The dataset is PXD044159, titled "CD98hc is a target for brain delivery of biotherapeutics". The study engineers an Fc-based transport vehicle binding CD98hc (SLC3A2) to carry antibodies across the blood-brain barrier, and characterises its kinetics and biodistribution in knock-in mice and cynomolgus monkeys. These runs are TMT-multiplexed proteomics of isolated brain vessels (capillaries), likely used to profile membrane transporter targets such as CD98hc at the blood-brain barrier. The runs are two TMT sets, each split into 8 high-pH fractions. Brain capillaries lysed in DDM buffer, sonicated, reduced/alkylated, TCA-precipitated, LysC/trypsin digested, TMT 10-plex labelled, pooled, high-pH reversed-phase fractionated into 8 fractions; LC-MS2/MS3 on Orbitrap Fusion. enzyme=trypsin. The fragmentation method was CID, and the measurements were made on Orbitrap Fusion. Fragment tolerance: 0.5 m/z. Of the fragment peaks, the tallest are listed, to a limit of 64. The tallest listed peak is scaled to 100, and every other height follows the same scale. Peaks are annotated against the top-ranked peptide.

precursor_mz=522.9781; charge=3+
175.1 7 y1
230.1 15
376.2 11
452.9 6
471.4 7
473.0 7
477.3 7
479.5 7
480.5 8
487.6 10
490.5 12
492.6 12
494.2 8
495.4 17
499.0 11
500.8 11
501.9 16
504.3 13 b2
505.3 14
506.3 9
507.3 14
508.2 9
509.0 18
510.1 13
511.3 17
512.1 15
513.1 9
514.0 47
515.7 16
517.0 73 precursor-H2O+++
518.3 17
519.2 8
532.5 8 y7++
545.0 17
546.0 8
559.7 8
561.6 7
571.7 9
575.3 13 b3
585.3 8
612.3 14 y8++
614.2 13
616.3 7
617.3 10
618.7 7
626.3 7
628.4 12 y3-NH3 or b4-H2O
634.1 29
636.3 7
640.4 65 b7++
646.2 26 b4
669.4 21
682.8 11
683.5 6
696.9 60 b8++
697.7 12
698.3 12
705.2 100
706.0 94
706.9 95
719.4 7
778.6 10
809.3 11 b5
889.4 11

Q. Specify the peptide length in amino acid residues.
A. Length: 9 residues.

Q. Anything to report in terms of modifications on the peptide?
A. Yes, namely a TMT 6/10/11-plex tag on the N-terminus, carbamidomethylation on C2 and a TMT 6/10/11-plex tag on K7.

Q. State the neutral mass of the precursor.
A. The neutral mass is 1565.912 Da, from (m/z − 1.00728) × 3.

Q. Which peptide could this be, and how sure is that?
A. {"(tmt)-NC(cam)AAYLK(tmt)LR": "confident, 99%"}

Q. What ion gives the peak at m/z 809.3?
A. m/z 809.3 is identified as b5, representing the first 5 residues (NCAAY), charge 1+.

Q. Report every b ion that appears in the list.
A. b2, b3, b4, b5, b7 and b8.